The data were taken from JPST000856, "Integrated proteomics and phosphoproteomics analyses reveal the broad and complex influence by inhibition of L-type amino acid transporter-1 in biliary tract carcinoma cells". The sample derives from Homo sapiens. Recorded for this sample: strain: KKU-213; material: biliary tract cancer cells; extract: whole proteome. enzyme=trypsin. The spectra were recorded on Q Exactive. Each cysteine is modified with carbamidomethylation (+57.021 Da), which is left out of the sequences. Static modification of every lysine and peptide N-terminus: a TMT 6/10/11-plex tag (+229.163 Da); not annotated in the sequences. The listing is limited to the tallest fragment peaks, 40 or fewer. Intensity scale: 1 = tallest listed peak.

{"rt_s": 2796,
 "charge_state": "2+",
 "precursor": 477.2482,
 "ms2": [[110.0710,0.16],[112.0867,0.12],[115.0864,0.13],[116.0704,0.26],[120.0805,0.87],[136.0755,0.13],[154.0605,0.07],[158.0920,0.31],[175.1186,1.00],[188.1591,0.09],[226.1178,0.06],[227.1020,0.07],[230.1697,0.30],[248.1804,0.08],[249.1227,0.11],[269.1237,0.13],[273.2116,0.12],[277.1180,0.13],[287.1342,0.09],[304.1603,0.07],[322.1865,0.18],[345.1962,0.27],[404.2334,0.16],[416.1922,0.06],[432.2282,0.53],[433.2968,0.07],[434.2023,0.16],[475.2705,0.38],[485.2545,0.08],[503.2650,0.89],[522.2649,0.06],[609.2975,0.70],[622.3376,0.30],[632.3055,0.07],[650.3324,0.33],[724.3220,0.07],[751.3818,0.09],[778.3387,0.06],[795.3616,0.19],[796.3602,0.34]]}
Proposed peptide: unidentified
Neutral mass: 952.482 Da